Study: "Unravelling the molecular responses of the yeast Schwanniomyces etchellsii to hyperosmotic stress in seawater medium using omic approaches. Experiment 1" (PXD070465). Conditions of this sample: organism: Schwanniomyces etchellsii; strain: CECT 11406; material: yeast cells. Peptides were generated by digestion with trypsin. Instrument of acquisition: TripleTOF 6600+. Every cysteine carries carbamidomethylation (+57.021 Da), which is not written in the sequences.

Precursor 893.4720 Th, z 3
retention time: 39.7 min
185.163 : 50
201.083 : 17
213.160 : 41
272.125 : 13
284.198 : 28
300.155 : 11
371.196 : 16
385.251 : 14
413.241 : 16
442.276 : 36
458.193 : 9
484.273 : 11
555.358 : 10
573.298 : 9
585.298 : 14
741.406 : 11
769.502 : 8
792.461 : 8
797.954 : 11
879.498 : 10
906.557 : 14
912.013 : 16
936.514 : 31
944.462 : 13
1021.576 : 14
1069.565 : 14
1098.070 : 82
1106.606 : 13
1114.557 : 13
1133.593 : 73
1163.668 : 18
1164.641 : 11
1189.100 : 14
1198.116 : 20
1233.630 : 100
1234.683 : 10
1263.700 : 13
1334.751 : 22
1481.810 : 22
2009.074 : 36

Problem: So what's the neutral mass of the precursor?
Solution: First m/z − 1.00728, then × 3: 2677.394 Da.

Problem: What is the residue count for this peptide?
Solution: It has 25 residues.

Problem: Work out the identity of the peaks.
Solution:
442.276,y4
555.358,y5 +L
769.502,y7 +TL
385.251,y7^2+
906.557,y8 +H
1021.576,y9 +D
1263.700,y11 +EL
1334.751,y12 +A
1481.810,y13 +F
741.406,y13^2+
797.954,y14^2+ +L
912.013,y16^2+ +EV
2009.074,y18 +GE
1069.565,y19^2+ +E
1098.070,y20^2+ +G
1133.593,y21^2+ +A
1198.116,y22^2+ +E
1233.630,y23^2+ +A
213.160,b2 +IV
284.198,b3 +A
413.241,b4 +E
484.273,b5 +A
1189.100,y22-18^2+
185.163,a2
272.125,internal AEA
300.155,internal VAE
371.196,internal VAEA

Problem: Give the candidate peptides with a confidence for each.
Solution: IVAEAGEGEEVLFAELDHTLLPAVR - 99%

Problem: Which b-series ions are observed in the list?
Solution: b2, b3, b4 and b5.

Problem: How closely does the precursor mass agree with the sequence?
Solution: The calculated m/z equals 893.4727; accordingly, the error equals -0.8 ppm.

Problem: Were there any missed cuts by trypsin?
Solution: It has none.